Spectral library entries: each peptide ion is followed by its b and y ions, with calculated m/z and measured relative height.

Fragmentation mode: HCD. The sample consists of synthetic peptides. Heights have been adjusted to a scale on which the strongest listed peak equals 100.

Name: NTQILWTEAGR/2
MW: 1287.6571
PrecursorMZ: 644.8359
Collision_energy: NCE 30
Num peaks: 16
175.119 5 y1+
216.098 18 b2+
232.140 5 y2+
303.178 13 y3+
344.156 46 b3+
432.220 10 y4+
457.241 26 b4+
533.268 44 y5+
537.291 1 y9++
570.325 4 b5+
587.814 8 y10++
719.347 88 y6+
832.431 100 y7+
945.515 52 y8+
1057.531 3 b9+
1073.574 22 y9+

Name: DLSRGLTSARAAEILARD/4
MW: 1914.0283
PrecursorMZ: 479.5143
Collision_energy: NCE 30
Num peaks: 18
134.045 1 y1+
229.118 4 b2+
237.637 4 y4++
290.146 1 y2+
361.183 29 y3+
474.267 29 y4+
529.273 4 b5+
533.969 2 y15+++
543.307 5 y10++
562.980 100 y16+++
586.823 23 y11++
600.328 4 b12++
600.674 4 y17+++
637.347 17 y12++
642.357 5 b6+
664.849 49 b13++
721.392 11 b14++
722.399 5 y14++

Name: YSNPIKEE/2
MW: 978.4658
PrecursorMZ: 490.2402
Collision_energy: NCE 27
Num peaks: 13
148.060 8 y1+
251.103 33 b2+
277.103 2 y2+
308.171 19 y5++
365.146 8 b3+
365.193 15 y6++
405.198 37 y3+
518.282 9 y4+
575.282 2 b5+
615.335 100 y5+
729.378 39 y6+
816.410 32 y7+
832.420 4 b7+

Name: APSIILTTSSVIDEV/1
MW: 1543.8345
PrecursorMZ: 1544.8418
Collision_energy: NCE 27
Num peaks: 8
369.213 25 b4+
482.297 90 b5+
595.381 100 b6+
696.429 27 b7+
797.477 31 b8+
1070.609 35 b11+
1183.693 53 b12+
1298.720 27 b13+

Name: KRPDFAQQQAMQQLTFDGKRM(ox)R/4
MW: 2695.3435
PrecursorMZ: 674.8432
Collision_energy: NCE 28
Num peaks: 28
175.119 8 y1+
285.203 8 b2+
332.190 12 y5++
358.198 8 b6++
422.227 32 b7++
478.255 8 y3+
486.257 32 b8++
497.283 12 b4+
513.761 8 y8++
533.269 8 y13+++
550.286 32 b9++
570.303 20 y9++
585.804 24 b10++
591.302 4 b15+++
634.332 24 y10++
644.352 12 b5+
651.325 12 b11++
663.372 12 y5+
698.362 44 y11++
715.389 28 b6+
763.882 60 y12++
779.383 4 b13++
799.401 100 y13++
843.447 24 b7+
863.430 56 y14++
927.459 36 y15++
971.506 8 b8+
991.488 8 y16++

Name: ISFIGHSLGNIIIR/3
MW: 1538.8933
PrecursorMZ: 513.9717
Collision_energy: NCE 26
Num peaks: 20
175.119 3 y1+
201.123 18 b2+
288.203 4 y2+
348.192 2 b3+
401.287 11 y3+
511.809 7 y9++
513.772 1 b10++
514.371 4 y4+
540.320 17 y10++
596.862 17 y11++
628.414 2 y5+
655.356 2 b6+
670.396 67 y12++
685.436 11 y6+
713.912 100 y13++
742.388 2 b7+
798.520 5 y7+
885.552 10 y8+
1026.537 3 b10+
1079.632 4 y10+

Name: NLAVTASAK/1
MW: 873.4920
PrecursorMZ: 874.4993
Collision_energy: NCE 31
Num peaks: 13
147.113 10 y1+
218.150 9 y2+
228.134 58 b2+
299.171 100 b3+
305.182 40 y3+
376.219 55 y4+
398.240 43 b4+
477.267 94 y5+
499.287 18 b5+
570.325 19 b6+
576.335 47 y6+
647.372 31 y7+
657.357 14 b7+

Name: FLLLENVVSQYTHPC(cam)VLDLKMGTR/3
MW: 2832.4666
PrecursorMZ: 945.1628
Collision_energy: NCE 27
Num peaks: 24
175.119 4 y1+
261.160 44 b2+
374.244 34 b3+
464.229 4 y4+
487.328 5 b4+
616.370 4 b5+
645.339 9 y11++
705.408 14 y6+
713.868 9 y12++
764.392 10 y13++
829.482 7 b7+
845.924 17 y14++
909.953 12 y15++
953.469 58 y16++
1003.003 100 y17++
1052.537 26 y18++
1109.559 61 y19++
1174.080 68 y20++
1230.622 53 y21++
1287.164 37 y22++
1289.670 30 y11+
1426.729 6 y12+
1527.777 5 y13+
1690.840 4 y14+

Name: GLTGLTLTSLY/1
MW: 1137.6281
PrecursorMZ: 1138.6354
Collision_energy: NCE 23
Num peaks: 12
442.266 9 b5+
483.245 4 y4+
543.314 30 b6+
596.329 15 y5+
656.398 65 b7+
697.377 26 y6+
757.445 91 b8+
810.461 4 y7+
844.477 65 b9+
867.482 7 y8+
957.562 100 b10+
968.530 13 y9+

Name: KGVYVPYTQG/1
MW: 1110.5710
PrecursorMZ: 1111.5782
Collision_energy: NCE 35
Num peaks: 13
186.124 5 b2+
204.098 9 y2+
285.192 34 b3+
305.146 31 y3+
448.255 46 b4+
468.209 5 y4+
547.324 100 b5+
565.262 77 y5+
644.377 5 b6+
664.330 12 y6+
807.440 8 b7+
908.488 5 b8+
1036.546 3 b9+